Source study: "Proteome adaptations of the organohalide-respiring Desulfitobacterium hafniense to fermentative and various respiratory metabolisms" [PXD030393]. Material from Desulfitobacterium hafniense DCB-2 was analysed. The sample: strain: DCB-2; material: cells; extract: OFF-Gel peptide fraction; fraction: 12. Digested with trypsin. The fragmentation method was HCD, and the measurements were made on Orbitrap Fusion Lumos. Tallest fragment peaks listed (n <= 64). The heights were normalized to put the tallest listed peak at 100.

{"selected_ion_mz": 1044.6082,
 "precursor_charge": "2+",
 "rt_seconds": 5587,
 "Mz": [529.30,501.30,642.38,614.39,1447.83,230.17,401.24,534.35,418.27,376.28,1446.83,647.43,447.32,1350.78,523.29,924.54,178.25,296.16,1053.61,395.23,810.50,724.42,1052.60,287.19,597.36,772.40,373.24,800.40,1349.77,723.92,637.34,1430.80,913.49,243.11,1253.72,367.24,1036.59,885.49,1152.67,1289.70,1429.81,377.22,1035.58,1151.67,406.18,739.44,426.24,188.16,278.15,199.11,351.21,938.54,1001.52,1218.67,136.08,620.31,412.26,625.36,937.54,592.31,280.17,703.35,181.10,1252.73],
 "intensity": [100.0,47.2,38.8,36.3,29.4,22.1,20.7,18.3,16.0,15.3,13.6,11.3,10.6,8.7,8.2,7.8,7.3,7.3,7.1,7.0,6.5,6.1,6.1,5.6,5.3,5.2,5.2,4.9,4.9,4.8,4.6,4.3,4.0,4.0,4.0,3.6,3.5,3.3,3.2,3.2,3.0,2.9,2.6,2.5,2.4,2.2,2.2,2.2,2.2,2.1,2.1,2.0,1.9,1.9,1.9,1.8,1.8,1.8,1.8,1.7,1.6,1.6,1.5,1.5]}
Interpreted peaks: 136.08 immonium Y, 181.10 internal PT-18, 199.11 internal PT, 230.17 whole tag, 243.11 internal NQ, 278.15 internal PPT-18, 287.19 b1, 296.16 internal PPT, 373.24 a2, 376.28 y1, 395.23 internal PPTV, 401.24 b2, 406.18 internal QNY, 426.24 internal PTVQ, 447.32 y2, 501.30 a3, 523.29 internal PPTVQ, 529.30 b3, 534.35 y3, 614.39 a4, 625.36 b4-17, 637.34 internal PPTVQN, 642.38 b4, 647.43 y4, 703.35 internal PTVQNY, 723.92 y11^2, 724.42 y11^2+i, 739.44 b5, 810.50 y5, 924.54 y6, 937.54 b7, 938.54 b7+i, 1052.60 y7, 1053.61 y7+i, 1151.67 y8, 1152.67 y8+i, 1252.73 y9, 1349.77 y10, 1429.81 y11-17, 1430.80 y11-17+i, 1446.83 y11
Sequences that fit:
1. (tmt)-GNQIPPTVQNYLSAK(tmt)	confident, 99%
Modifications: a TMT 6/10/11-plex tag on the N-terminus and a TMT 6/10/11-plex tag on K15 | Theoretical neutral mass: 2087.1781 Da | Precursor error: +11.4 ppm | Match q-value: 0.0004 | Protein: Ig domain protein (Dhaf_4481, B8FWI4) | Residues: 283-297 | Taxon: Desulfitobacterium hafniense | Precursor neutral mass: 2087.202 Da | Stretches of unproven order: none